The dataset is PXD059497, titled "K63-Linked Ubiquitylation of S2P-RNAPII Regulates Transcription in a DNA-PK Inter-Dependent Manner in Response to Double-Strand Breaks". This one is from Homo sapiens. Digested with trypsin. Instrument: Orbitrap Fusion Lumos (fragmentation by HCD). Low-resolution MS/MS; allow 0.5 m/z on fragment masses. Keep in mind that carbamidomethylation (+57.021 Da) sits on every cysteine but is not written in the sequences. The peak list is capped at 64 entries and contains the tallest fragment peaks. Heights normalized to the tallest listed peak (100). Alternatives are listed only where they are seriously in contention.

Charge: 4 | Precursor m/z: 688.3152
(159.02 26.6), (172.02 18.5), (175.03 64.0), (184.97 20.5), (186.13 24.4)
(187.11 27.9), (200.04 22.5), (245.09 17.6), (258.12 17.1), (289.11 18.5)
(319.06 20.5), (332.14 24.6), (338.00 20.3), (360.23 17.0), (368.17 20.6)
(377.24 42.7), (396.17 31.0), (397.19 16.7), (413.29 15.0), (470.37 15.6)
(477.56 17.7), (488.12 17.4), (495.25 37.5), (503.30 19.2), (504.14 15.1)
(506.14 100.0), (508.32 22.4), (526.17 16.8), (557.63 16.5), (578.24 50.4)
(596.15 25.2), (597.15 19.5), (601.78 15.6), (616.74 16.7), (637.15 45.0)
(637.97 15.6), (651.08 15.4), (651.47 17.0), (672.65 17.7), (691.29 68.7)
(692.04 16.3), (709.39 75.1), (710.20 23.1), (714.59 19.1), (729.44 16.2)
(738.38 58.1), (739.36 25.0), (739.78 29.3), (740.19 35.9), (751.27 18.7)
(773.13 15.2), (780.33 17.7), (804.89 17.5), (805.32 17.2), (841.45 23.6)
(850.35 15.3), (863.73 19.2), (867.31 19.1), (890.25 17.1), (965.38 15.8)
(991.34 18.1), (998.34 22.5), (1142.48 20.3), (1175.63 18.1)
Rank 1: SNGHVTIPGQQDKDMFQETMEAMR - 99%
Mods: none
Precursor mass error: +2.1 ppm
From protein: Myosin-9 (MYH9, P35579)
Residues: 304-327
Species: Homo sapiens
Neutral mass: 2749.232 Da
Fragment assignments:
(159.02 26.6) ?, (172.02 18.5) ?, (175.03 64.0) y1, (184.97 20.5) ?, (186.13 24.4) ?
(187.11 27.9) ?, (200.04 22.5) ?, (245.09 17.6) ?, (258.12 17.1) ?, (289.11 18.5) y2-NH3
(319.06 20.5) ?, (332.14 24.6) ?, (338.00 20.3) ?, (360.23 17.0) y3-NH3, (368.17 20.6) a4
(377.24 42.7) y3, (396.17 31.0) b4, (397.19 16.7) ?, (413.29 15.0) ?, (470.37 15.6) ?
(477.56 17.7) ?, (488.12 17.4) ?, (495.25 37.5) b5, (503.30 19.2) ?, (504.14 15.1) ?
(506.14 100.0) y4, (508.32 22.4) ?, (526.17 16.8) ?, (557.63 16.5) ?, (578.24 50.4) b6-H2O
(596.15 25.2) ?, (597.15 19.5) ?, (601.78 15.6) ?, (616.74 16.7) ?, (637.15 45.0) y5
(637.97 15.6) y5 iso1, (651.08 15.4) ?, (651.47 17.0) ?, (672.65 17.7) ?, (691.29 68.7) b7-H2O
(692.04 16.3) ?, (709.39 75.1) b7, (710.20 23.1) b7 iso1, (714.59 19.1) ?, (729.44 16.2) ?
(738.38 58.1) y6, (739.36 25.0) ?, (739.78 29.3) ?, (740.19 35.9) ?, (751.27 18.7) ?
(773.13 15.2) ?, (780.33 17.7) ?, (804.89 17.5) b15(2+), (805.32 17.2) ?, (841.45 23.6) ?
(850.35 15.3) y7-NH3, (863.73 19.2) ?, (867.31 19.1) y7, (890.25 17.1) ?, (965.38 15.8) ?
(991.34 18.1) ?, (998.34 22.5) ?, (1142.48 20.3) y9, (1175.63 18.1) ?